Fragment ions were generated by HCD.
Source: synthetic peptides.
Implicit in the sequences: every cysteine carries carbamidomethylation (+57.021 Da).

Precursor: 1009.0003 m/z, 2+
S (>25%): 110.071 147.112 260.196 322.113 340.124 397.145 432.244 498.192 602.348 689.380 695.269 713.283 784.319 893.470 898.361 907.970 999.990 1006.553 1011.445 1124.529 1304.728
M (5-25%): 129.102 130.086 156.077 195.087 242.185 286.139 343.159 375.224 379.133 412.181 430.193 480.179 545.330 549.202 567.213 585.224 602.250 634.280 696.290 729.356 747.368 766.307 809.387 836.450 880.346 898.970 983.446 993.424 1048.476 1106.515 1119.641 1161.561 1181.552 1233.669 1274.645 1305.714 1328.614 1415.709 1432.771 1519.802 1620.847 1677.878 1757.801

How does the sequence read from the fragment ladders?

The precursor, m/z 1009.0003 with charge state 2+, has neutral mass 2015.986 Da.

Reading from the C-terminal end, the y series starts at water plus a proton (19.018):
y1 147.112: +128.094 = K
y2 260.196: +113.084 = L/I
y3 375.224: +115.028 = D
y4 432.244: +57.020 = G
y5 545.330: +113.086 = L/I
y6 602.348: +57.018 = G
y7 689.380: +87.032 = S
y8 836.450: +147.070 = F
y9 893.470: +57.020 = G
y10 1006.553: +113.083 = L/I
y11 1119.641: +113.088 = L/I
y12 1233.669: +114.028 = N
y14 1432.771: +199.102 = maybe A + Q; order not shown
y15 1519.802: +87.031 = S
y16 1620.847: +101.045 = T
y17 1677.878: +57.031 = G
End of the y ladder to MH+: 339.12 = a gap (residues unknown)

Reading the b ions from the N-terminus, with a proton (1.007) as the start:
b? 340.124: +339.117 = a gap (residues unknown)
b? 397.145: +57.021 = G
b? 498.192: +101.047 = T
b? 585.224: +87.032 = S
b? 713.283: +128.059 = Q
b? 784.319: +71.036 = A
b? 898.361: +114.042 = N
b? 1011.445: +113.084 = L/I
b? 1124.529: +113.084 = L/I
b? 1181.552: +57.023 = G
b? 1328.614: +147.062 = F
b? 1757.801: +429.187 = a gap (residues unknown)
Beyond the last b ion, up to the whole peptide (MH+, less water): 241.18 = maybe K + L/I; order not shown

Combined: [339.117 Da]GTSQANLLGFSGLGDLK. These steps give only the mass of each gap. Leu and Ile weigh the same, so both are written L.

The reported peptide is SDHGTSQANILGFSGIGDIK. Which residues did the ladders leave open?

339.117 Da is SDH, whose residues add up to 339.118.
Total: 2015.991 Da calculated, 2015.986 Da from the precursor.

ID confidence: 99%
Fragment assignments: 147.112 (y1), 260.196 (y2), 375.224 (y3), 432.244 (y4), 545.330 (y5), 602.348 (y6), 689.380 (y7), 836.450 (y8), 893.470 (y9), 1006.553 (y10), 1119.641 (y11), 1233.669 (y12), 1432.771 (y14), 1519.802 (y15), 1620.847 (y16), 1677.878 (y17), 907.970 (y18++), 340.124 (b3), 397.145 (b4), 498.192 (b5), 585.224 (b6), 713.283 (b7), 784.319 (b8), 898.361 (b9), 1011.445 (b10), 1124.529 (b11), 1181.552 (b12), 1328.614 (b13), 1757.801 (b18), 129.102 (y1-H2O), 130.086 (y1-NH3), 242.185 (y2-H2O), 898.970 (y18-H2O++), 322.113 (b3-H2O), 379.133 (b4-H2O), 480.179 (b5-H2O), 567.213 (b6-H2O), 695.269 (b7-H2O), 766.307 (b8-H2O), 880.346 (b9-H2O), 1106.515 (b11-H2O), 983.446 (a10), 999.990 (precursor-H2O++), 195.087 (int HG), 286.139 (int IGD), 343.159 (int GIGD), 110.071 (H immonium)